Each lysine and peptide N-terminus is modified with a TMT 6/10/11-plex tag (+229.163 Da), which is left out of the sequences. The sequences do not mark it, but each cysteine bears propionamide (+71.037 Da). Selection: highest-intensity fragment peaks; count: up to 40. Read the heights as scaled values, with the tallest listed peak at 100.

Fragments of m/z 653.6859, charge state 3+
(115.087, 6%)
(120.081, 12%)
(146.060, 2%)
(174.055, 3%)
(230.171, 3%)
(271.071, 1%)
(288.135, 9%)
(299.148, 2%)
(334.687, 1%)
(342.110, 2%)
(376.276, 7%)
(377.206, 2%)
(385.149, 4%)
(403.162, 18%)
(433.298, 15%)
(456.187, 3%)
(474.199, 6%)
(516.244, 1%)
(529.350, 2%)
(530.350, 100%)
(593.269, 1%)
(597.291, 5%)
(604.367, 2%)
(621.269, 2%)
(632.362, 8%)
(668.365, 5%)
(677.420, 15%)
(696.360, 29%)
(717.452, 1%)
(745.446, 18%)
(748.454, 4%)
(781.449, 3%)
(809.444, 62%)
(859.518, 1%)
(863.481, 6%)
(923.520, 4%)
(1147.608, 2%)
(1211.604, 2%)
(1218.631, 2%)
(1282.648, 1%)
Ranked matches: no peptide assigned
Observed mass: 1958.036 Da

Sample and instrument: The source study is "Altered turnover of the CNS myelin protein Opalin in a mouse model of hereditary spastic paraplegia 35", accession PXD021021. Source organism: Mus musculus. The sample: material: brain myelin; mixed conditions: wild type and FA2H knockout at 6, 13 and 17 months. Digestion of the proteins employed trypsin. Analysis was carried out on LTQ Orbitrap Velos. Fragment m/z values are singly charged equivalents where a charge could be assigned, and as recorded otherwise.